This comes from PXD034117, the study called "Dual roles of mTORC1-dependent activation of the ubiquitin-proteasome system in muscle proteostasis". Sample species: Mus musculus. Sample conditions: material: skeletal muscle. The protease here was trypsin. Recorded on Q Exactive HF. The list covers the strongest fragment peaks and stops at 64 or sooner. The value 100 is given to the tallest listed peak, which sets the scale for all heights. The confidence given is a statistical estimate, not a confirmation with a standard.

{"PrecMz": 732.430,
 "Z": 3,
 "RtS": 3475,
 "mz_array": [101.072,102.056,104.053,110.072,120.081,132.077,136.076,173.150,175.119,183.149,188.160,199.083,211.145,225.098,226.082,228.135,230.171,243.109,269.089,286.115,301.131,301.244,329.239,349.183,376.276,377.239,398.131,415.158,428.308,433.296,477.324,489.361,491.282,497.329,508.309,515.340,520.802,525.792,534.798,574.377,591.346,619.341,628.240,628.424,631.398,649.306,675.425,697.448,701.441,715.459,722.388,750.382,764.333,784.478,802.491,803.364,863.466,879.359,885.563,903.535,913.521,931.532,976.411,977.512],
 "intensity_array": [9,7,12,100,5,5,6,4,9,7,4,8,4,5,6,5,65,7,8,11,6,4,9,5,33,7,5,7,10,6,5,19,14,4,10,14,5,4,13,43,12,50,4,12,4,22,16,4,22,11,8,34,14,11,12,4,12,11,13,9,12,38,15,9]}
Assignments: imm(E) at 102.056, imm(H) at 110.072, internal-PI-CO at 183.149, internal-PI at 211.145, whole tag at 230.171, a(1) at 301.244, b(1) at 329.239, y(1) at 376.276, b(2) at 428.308, y(2) at 477.324, b(3)-H2O at 497.329, b(3) at 515.340, b(8)-H2O++ at 525.792, b(8)++ at 534.798, y(3) at 574.377, b(9)++ at 591.346, b(4) at 628.424, y(4) at 675.425, b(5)-H2O at 697.448, b(5) at 715.459, b(6)-H2O at 784.478, b(6) at 802.491, y(6) at 885.563, a(7) at 903.535, b(7)-H2O at 913.521, b(7) at 931.532
Match: [TMT6plex]-VVSISSEHLEPITPTK[TMT6plex]
ID confidence: confident, 99%
Other possibilities: none in contention
Modifications: a TMT 6/10/11-plex tag on the N-terminus and a TMT 6/10/11-plex tag on K16
Explained intensity: 54%
Backbone bonds with an ion: 14 of 15
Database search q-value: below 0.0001
From protein: Transcription elongation factor SPT5 (Supt5h, O55201)
Position in protein: 1016-1031
Residues whose order the peaks leave open: P11-I12